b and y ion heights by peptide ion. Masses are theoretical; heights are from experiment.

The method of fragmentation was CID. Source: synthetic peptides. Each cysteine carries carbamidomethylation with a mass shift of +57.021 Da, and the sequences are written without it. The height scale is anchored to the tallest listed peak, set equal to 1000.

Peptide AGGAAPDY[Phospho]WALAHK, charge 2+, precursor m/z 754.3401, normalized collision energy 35
257.124|50 (b4+)
284.172|30 (y2+)
328.162|150 (b5+)
355.209|60 (y3+)
468.293|50 (y4+)
539.330|50 (y5+)
540.241|20 (b7+)
542.237|40 (y8++)
590.763|640 (y9++)
626.282|570 (y10++)
661.800|80 (y11++)
681.287|40 (b13++)
690.311|210 (y12++)
718.822|70 (y13++)
725.409|140 (y6+)
783.271|20 (b8+)
968.439|80 (y7+)
969.350|50 (b9+)
1040.387|40 (b10+)
1083.466|40 (y8+)
1153.471|100 (b11+)
1180.519|1000 (y9+)
1224.509|60 (b12+)
1251.556|80 (y10+)
1361.567|30 (b13+)

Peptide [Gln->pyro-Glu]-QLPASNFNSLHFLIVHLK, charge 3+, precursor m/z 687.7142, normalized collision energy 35
322.176|182 (b3+)
393.213|91 (b4+)
503.813|91 (y8++)
560.355|91 (y9++)
603.872|182 (y10++)
660.893|454 (y11++)
670.325|364 (b12++)
734.427|546 (y12++)
741.357|182 (b7+)
791.449|728 (y13++)
834.965|1000 (y14++)
870.483|273 (y15++)
919.010|273 (y16++)

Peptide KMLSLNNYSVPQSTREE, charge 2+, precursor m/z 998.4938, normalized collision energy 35
433.204|10 (y3+)
534.252|20 (y4+)
573.343|20 (b5+)
621.284|40 (y5+)
687.386|30 (b6+)
688.356|10 (b12++)
731.872|20 (b13++)
749.342|20 (y6+)
801.429|40 (b7+)
846.395|1000 (y7+)
860.446|70 (b15++)
868.926|20 (y15++)
924.967|260 (b16++)
934.446|90 (y16++)
945.464|90 (y8+)
964.492|60 (b8+)
1032.496|140 (y9+)
1051.524|30 (b9+)
1150.593|380 (b10+)
1195.559|90 (y10+)
1247.645|10 (b11+)
1309.602|60 (y11+)
1375.704|40 (b12+)
1423.645|90 (y12+)
1462.736|10 (b13+)
1536.729|30 (y13+)
1623.761|40 (y14+)
1736.845|30 (y15+)

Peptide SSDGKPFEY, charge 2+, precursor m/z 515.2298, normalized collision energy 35
175.071|160 (b2+)
182.081|400 (y1+)
290.098|60 (b3+)
311.124|50 (y2+)
347.120|40 (b4+)
370.684|10 (y6++)
424.693|180 (b8++)
428.198|50 (y7++)
458.192|20 (y3+)
471.714|60 (y8++)
475.215|200 (b5+)
555.245|310 (y4+)
683.340|40 (y5+)
719.336|180 (b7+)
740.361|260 (y6+)
848.378|1000 (b8+)
855.388|620 (y7+)
942.420|10 (y8+)

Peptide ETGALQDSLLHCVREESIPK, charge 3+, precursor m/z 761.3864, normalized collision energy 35
244.166|110 (y2+)
357.250|20 (y3+)
359.156|20 (b4+)
429.738|20 (y7++)
444.282|90 (y4+)
472.240|40 (b5+)
479.272|20 (y8++)
559.287|170 (y9++)
573.324|30 (y5+)
583.296|40 (b11++)
600.299|10 (b6+)
627.817|330 (y10++)
663.311|10 (b12++)
684.359|520 (y11++)
702.367|30 (y6+)
712.846|60 (b13++)
715.326|40 (b7+)
740.901|80 (y12++)
784.417|550 (y13++)
790.896|10 (b14++)
802.358|20 (b8+)
841.930|730 (y14++)
858.468|20 (y7+)
905.959|1000 (y15++)
915.442|20 (b9+)
919.939|60 (b16++)
957.536|10 (y8+)
962.501|620 (y16++)
963.455|280 (b17++)
998.020|120 (y17++)
1019.997|210 (b18++)
1026.531|410 (y18++)
1028.526|40 (b10+)
1068.523|70 (b19++)
1165.585|10 (b11+)
1325.615|20 (b12+)
1567.826|20 (y13+)

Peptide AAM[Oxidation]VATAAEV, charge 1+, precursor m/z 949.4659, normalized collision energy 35
460.222|50 (b5+)
490.251|10 (y5+)
561.270|70 (b6+)
632.307|220 (b7+)
660.356|30 (y7+)
703.344|460 (b8+)
832.387|1000 (b9+)

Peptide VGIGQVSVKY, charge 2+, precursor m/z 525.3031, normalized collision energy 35
157.097|20 (b2+)
182.081|250 (y1+)
270.181|110 (b3+)
310.176|1000 (y2+)
327.203|60 (b4+)
362.205|30 (y6++)
409.245|180 (y3+)
434.766|240 (b9++)
447.258|600 (y8++)
455.261|340 (b5+)
475.769|70 (y9++)
496.277|690 (y4+)
554.330|360 (b6+)
595.345|390 (y5+)
641.362|90 (b7+)
723.404|440 (y6+)
740.430|950 (b8+)
780.425|970 (y7+)
868.525|540 (b9+)
893.509|230 (y8+)
950.531|270 (y9+)

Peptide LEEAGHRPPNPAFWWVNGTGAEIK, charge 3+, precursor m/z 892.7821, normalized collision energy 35
260.197|34 (y2+)
338.187|23 (y7++)
372.177|68 (b3+)
389.239|57 (y3+)
395.209|45 (y8++)
397.201|23 (b7++)
443.214|45 (b4+)
444.743|23 (y9++)
445.728|34 (b8++)
460.277|34 (y4+)
494.254|45 (b9++)
500.235|68 (b5+)
517.298|45 (y5+)
537.783|80 (y10++)
551.275|125 (b10++)
599.802|102 (b11++)
618.346|159 (y6+)
630.822|34 (y11++)
635.320|466 (b12++)
637.294|114 (b6+)
675.367|295 (y7+)
704.356|102 (y12++)
708.855|852 (b13++)
788.401|273 (y14++)
789.410|534 (y8+)
793.395|602 (b7+)
801.894|1000 (b14++)
845.423|125 (y15++)
894.934|23 (b15++)
942.476|557 (y17++)
944.468|534 (b16++)
987.501|125 (b9+)
1001.490|273 (b17++)
1020.526|250 (y18++)
1074.558|659 (y10+)
1080.524|170 (b19++)
1089.056|250 (y19++)
1101.544|261 (b10+)
1109.035|205 (b20++)
1117.566|375 (y20++)
1144.553|193 (b21++)
1153.085|307 (y21++)
1198.596|57 (b11+)
1209.075|682 (b22++)
1217.606|295 (y22++)
1260.637|352 (y11+)
1265.617|216 (b23++)
1269.633|102 (b12+)
1282.127|80 (y23++)
1407.706|205 (y12+)
1416.702|45 (b13+)
1478.743|11 (y13+)
1575.795|68 (y14+)
1788.860|23 (b15+)
1883.944|34 (y17+)

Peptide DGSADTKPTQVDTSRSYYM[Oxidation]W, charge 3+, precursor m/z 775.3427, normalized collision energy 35
352.133|70 (y2+)
515.196|80 (y3+)
550.765|20 (b11++)
608.278|20 (b12++)
658.802|40 (b13++)
662.287|10 (y10++)
678.259|20 (y4+)
702.318|30 (b14++)
765.291|20 (y5+)
823.884|70 (b16++)
825.367|30 (y13++)
905.416|420 (b17++)
921.392|20 (y6+)
939.938|30 (y15++)
986.948|490 (b18++)
997.452|40 (y16++)
1001.453|10 (b10+)
1008.424|20 (y7+)
1032.970|40 (y17++)
1060.465|1000 (b19++)
1109.472|20 (y8+)
1224.499|20 (y9+)

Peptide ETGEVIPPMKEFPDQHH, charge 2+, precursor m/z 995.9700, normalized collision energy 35
417.162|10 (b4+)
421.194|40 (y3+)
516.230|50 (b5+)
584.764|30 (y9++)
629.314|80 (b6+)
633.274|100 (y5+)
681.817|380 (y11++)
738.359|50 (y12++)
780.342|60 (y6+)
787.893|30 (y13++)
852.414|10 (y14++)
880.925|40 (y15++)
909.385|120 (y7+)
918.435|210 (b16++)
931.449|60 (y16++)
954.460|30 (b9+)
1037.480|40 (y8+)
1168.520|20 (y9+)
1211.598|40 (b11+)
1265.573|50 (y10+)
1358.666|100 (b12+)
1362.626|1000 (y11+)
1475.710|50 (y12+)
1570.746|150 (b14+)
1698.804|30 (b15+)
1835.863|50 (b16+)